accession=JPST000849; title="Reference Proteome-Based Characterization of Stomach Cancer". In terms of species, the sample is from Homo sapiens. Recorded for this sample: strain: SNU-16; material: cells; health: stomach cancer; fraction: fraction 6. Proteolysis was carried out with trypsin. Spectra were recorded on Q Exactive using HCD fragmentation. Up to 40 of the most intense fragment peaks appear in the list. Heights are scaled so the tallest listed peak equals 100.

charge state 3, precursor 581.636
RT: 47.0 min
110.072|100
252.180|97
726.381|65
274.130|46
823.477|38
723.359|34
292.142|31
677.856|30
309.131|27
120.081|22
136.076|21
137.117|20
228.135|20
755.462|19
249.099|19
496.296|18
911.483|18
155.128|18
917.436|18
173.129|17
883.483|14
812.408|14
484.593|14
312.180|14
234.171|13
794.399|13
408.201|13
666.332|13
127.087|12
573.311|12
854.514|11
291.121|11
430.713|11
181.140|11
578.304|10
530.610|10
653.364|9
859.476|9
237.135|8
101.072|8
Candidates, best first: {"GPHPPGGLLGHGPQEMR[Label:13C(6)]": "confident, 99%"}
Chemical formula: C69[13C]6H117N25O21S
Monoisotopic mass: 1741.8778 Da
Intensity explained: 48%
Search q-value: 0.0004
Source protein: pre-mRNA 3' end processing protein WDR33 (WDR33, Q9C0J8)
Taxon: Homo sapiens
Order taken from the database: G1-H3, P5-L9, P13-E15
Marked peaks: 181.140 (y1), 312.180 (y2), 666.332 (y5), 723.359 (y6), 430.713 (y7++), 917.436 (y8), 677.856 (y13++), 726.381 (y14++), 484.593 (y14+++), 292.142 (b3), 883.483 (b10), 274.130 (b3-H2O), 127.087 (a2), 228.135 (internal-GGL), 101.072 (Q immonium), 110.072 (H immonium)